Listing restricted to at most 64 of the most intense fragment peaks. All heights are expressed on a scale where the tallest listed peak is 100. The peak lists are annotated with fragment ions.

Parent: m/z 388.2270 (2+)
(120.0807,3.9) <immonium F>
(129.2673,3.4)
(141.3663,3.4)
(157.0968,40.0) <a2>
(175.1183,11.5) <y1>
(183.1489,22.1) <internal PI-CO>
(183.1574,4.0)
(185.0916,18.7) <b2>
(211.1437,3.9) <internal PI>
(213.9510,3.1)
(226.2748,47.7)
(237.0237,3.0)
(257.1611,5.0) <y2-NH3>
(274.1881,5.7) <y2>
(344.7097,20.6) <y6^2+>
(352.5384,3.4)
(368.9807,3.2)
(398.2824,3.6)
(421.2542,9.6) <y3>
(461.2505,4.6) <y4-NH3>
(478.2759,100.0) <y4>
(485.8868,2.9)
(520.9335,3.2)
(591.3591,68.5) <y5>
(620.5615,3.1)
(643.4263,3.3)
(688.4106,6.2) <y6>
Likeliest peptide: SPIGFVR (99%)
Modified residues: none; Calculated mass: 774.4388 Da; Precursor mass error: +0.8 ppm; Matched intensity: 79%

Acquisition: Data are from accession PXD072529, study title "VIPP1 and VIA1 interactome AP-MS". The study covers Synechocystis sp. PCC 6803 and Chlamydomonas reinhardtii. Digitonin lysis, anti-VIPP1 (Protein A Dynabeads) or anti-FLAG M2 immunoprecipitation, SDS-PAGE, in-gel reduction, alkylation and trypsin digestion; nano-LC C18 with Orbitrap Exploris 480 FAIMS DDA or Orbitrap Astral DIA. Experimental condition: extract: co-immunoprecipitation eluate, in-gel trypsin digest. Proteolysis: trypsin. Spectra were acquired by HCD fragmentation.